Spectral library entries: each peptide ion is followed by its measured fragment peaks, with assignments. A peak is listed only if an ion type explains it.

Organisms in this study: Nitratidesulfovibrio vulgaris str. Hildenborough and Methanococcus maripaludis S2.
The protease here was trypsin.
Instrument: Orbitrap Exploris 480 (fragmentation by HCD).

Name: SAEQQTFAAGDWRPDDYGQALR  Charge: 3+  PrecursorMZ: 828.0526
101.071;9% imm Q
102.055;10% imm E
120.081;7% imm F
129.066;7% internal AG
131.082;29% a2
159.077;33% b2
175.120;8% y1
230.115;7% internal QT
240.099;23% internal EQ-H2O
257.126;8% internal QQ
258.109;13% internal EQ
288.120;18% b3
416.179;13% b4
544.237;8% b5
688.842;94% y11++
707.387;33% y6
774.867;36% y13++
810.386;48% y14++
822.411;16% y7
845.905;68% y15++
919.440;71% y16++
969.963;100% y17++
1024.994;9% y18-H2O++
1025.485;26% y18-NH3++
1033.997;58% y18++
1089.515;16% y19-NH3++
1098.027;21% y19++
1145.528;6% b21-H2O++
1153.541;6% y20-H2O++
1162.544;8% y20++
Confidence in the match: very strong